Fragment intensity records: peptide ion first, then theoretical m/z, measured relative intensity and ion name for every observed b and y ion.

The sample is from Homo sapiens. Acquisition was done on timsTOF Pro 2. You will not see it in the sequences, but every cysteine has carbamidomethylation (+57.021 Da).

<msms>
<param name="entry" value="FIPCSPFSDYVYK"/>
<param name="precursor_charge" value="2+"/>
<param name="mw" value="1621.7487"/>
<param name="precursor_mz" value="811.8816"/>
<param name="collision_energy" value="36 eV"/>
<mzs>261.160 310.176 358.213 409.245 518.243 572.308 605.275 687.335 774.367 921.435 1018.488 1105.520 1214.519 1265.551 1362.604</mzs>
<intensities>100.0 54.7 36.7 48.0 27.3 51.3 40.7 19.3 66.7 42.7 62.0 94.7 23.3 6.7 62.0</intensities>
<annotation>"b2" "y2" "b3" "y3" "b4" "y4" "b5" "y5" "y6" "y7" "y8" "y9" "b10" "y10" "y11"</annotation>
</msms>

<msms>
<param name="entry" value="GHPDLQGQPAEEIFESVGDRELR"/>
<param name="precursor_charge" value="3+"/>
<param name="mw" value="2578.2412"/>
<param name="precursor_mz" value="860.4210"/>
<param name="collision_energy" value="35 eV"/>
<mzs>288.203 466.251 520.251 573.347 648.310 705.331 833.390 873.936 966.477 1087.048 1130.522 1144.561 1193.088</mzs>
<intensities>69.5 100.0 32.4 47.6 41.9 10.5 41.9 46.7 50.5 40.9 67.6 80.0 72.4</intensities>
<annotation>"y2" "y8++" "b5" "y4" "b6" "b7" "b8" "y15++" "y17++" "y19++" "b11" "y20++" "y21++"</annotation>
</msms>

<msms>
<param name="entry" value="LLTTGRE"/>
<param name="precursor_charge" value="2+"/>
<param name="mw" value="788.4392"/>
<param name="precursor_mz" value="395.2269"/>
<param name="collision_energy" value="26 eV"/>
<mzs>227.175 328.223 361.183 462.231 563.278 676.362</mzs>
<intensities>4.8 12.8 3.4 30.2 100.0 86.7</intensities>
<annotation>"b2" "b3" "y3" "y4" "y5" "y6"</annotation>
</msms>

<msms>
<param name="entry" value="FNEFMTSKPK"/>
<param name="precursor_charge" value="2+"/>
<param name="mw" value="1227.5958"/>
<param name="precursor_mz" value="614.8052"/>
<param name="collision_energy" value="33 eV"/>
<mzs>262.119 391.161 459.293 538.230 691.381 838.449 967.492 1081.535</mzs>
<intensities>100.0 56.6 51.9 12.3 58.5 49.0 57.6 10.4</intensities>
<annotation>"b2" "b3" "y4" "b4" "y6" "y7" "y8" "y9"</annotation>
</msms>

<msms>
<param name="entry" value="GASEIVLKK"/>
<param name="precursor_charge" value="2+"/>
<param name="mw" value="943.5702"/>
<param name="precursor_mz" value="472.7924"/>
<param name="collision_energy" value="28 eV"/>
<mzs>345.140 388.292 458.225 487.360 600.444 729.487 816.519</mzs>
<intensities>59.3 96.5 100.0 55.8 46.5 15.1 69.8</intensities>
<annotation>"b4" "y3" "b5" "y4" "y5" "y6" "y7"</annotation>
</msms>

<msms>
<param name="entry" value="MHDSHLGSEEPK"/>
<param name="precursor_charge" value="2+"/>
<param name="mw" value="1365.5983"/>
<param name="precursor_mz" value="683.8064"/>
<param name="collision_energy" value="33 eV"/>
<mzs>244.166 373.208 384.134 471.166 589.283 608.225 646.304 721.309 759.388 778.330 983.479 994.405 1098.506 1123.447 1220.500</mzs>
<intensities>100.0 52.1 58.5 50.0 63.8 28.7 34.0 59.6 57.5 37.2 52.1 76.6 77.6 84.0 55.3</intensities>
<annotation>"y2" "y3" "b3" "b4" "y5" "b5" "y6" "b6" "y7" "b7" "y9" "b9" "y10" "b10" "b11"</annotation>
</msms>

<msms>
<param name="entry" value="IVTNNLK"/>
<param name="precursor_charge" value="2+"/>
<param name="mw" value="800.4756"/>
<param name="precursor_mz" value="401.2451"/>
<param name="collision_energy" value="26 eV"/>
<mzs>260.197 314.207 374.240 488.283 542.293 589.330 655.377 688.399</mzs>
<intensities>9.0 10.4 12.6 11.4 8.3 100.0 13.7 61.8</intensities>
<annotation>"y2" "b3" "y3" "y4" "b5" "y5" "b6" "y6"</annotation>
</msms>

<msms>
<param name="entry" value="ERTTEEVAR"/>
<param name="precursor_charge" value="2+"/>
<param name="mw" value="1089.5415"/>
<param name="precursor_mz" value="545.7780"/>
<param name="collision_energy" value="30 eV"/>
<mzs>246.156 286.151 345.224 474.267 603.310 617.289 704.357 746.332 805.405 845.400 916.437</mzs>
<intensities>18.7 29.9 48.2 25.4 23.8 47.3 63.3 77.5 100.0 23.5 56.0</intensities>
<annotation>"y2" "b2" "y3" "y4" "y5" "b5" "y6" "b6" "y7" "b7" "b8"</annotation>
</msms>

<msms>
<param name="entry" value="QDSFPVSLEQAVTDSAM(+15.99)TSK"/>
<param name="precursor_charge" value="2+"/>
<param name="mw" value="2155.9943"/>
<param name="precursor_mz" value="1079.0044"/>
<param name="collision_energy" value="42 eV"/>
<mzs>331.125 478.193 553.265 640.297 674.314 755.324 761.346 856.372 955.440 1301.637 1483.694</mzs>
<intensities>45.1 63.4 72.0 84.1 13.4 63.4 100.0 81.7 37.8 13.4 31.7</intensities>
<annotation>"b3" "b4" "y5" "y6" "b6" "y7" "b7" "y8" "y9" "b12" "y14"</annotation>
</msms>

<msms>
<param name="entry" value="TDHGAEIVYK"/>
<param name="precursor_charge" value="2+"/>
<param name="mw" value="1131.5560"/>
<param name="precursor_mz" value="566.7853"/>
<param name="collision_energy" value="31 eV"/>
<mzs>310.176 354.141 409.245 411.162 482.199 522.329 611.242 651.371 722.408 724.326 779.430 823.394 916.489 986.458 1031.516</mzs>
<intensities>86.7 25.7 18.6 25.2 20.7 11.4 69.5 23.1 6.6 89.6 57.3 100.0 15.4 21.8 11.1</intensities>
<annotation>"y2" "b3" "y3" "b4" "b5" "y4" "b6" "y5" "y6" "b7" "y7" "b8" "y8" "b9" "y9"</annotation>
</msms>

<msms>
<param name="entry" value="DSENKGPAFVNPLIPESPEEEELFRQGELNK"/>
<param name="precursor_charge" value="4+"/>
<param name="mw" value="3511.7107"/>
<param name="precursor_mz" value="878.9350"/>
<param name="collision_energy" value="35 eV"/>
<mzs>374.240 400.183 446.152 473.717 523.251 580.273 628.799 631.268 685.341 688.362 728.321 741.883 799.358 859.423 902.939 946.427 967.461 1015.987 1045.495 1072.529 1129.071 1159.538 1177.597 1234.619 1369.675</mzs>
<intensities>28.4 4.8 25.5 36.5 34.1 41.4 26.9 27.4 54.8 22.1 24.0 41.4 23.6 37.0 30.8 29.8 36.5 100.0 28.4 19.7 21.6 26.9 53.9 22.1 14.4</intensities>
<annotation>"y3" "b8++" "b4" "b9++" "b10++" "b11++" "b12++" "b6" "b13++" "y6" "b7" "b14++" "b8" "y14++" "y15++" "b9" "y16++" "y17++" "b10" "y18++" "y19++" "b11" "y20++" "y21++" "b13"</annotation>
</msms>

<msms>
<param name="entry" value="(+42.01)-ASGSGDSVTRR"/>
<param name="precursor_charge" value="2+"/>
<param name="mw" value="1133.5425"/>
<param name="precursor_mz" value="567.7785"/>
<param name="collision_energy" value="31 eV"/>
<mzs>258.108 331.220 432.268 531.336 703.289 733.395 790.417 877.449 934.470 960.438 1021.502</mzs>
<intensities>84.9 95.5 45.5 72.7 50.0 93.9 34.8 15.1 100.0 90.9 98.5</intensities>
<annotation>"b3" "y2" "y3" "y4" "b8" "y6" "y7" "y8" "y9" "b10" "y10"</annotation>
</msms>

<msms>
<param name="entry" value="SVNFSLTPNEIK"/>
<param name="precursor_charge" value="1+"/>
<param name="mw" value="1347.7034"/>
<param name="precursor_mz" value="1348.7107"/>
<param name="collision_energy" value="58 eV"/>
<mzs>301.151 448.219 503.282 535.251 600.335 648.335 701.383 749.383 814.467 846.436 901.499 1048.567 1089.521 1162.610 1202.605</mzs>
<intensities>25.3 45.5 26.4 39.3 100.0 7.3 33.2 5.6 38.8 20.8 6.2 6.2 29.8 22.5 20.2</intensities>
<annotation>"b3" "b4" "y4" "b5" "y5" "b6" "y6" "b7" "y7" "b8" "y8" "y9" "b10" "y10" "b11"</annotation>
</msms>